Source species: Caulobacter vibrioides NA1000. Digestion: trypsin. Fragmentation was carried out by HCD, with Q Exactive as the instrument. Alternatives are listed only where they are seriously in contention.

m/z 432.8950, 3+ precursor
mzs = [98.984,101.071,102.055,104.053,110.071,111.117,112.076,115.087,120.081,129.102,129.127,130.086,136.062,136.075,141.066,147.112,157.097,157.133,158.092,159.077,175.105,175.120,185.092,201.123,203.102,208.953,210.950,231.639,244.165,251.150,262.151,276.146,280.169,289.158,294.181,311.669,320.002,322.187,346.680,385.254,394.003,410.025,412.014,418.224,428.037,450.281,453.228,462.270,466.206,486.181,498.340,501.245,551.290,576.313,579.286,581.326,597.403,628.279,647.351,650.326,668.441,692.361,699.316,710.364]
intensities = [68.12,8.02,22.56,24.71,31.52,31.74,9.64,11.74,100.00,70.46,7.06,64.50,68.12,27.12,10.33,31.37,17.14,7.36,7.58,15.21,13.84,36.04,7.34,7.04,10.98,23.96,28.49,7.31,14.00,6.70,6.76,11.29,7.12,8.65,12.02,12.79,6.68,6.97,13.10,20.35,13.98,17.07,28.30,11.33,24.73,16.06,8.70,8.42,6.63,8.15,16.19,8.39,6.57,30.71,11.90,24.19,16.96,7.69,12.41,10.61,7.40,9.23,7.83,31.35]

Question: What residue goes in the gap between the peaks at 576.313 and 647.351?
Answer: It works out to 71.038, which fits alanine (A) (residue mass 71.037).

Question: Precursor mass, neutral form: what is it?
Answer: The value is 1295.663 Da, the product of (m/z − 1.00728) and 3.

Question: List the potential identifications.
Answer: GVHDGLAAGGPAFK
ID confidence: 0.99

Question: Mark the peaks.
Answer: Imm-F at 120.081; a2+ at 129.102; y1-NH3+ at 130.086; Imm-H at 110.071; y1+ at 147.112; y6+ at 576.313; b2+ at 157.097; y7+ at 647.351; y2+ at 294.181; b6+ at 579.286; b3-H2O+ at 276.146; b7+ at 650.326; y4+ at 462.270; y4++ at 231.639; b5+ at 466.206; a6+ at 551.290

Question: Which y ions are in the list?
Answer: y1, y2, y4, y6 and y7.

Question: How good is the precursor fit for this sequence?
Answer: That is an error of +0.7 ppm, since the calculated m/z is 432.8947.

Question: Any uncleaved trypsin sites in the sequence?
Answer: No.

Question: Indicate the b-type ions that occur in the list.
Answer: b2, b5, b6 and b7.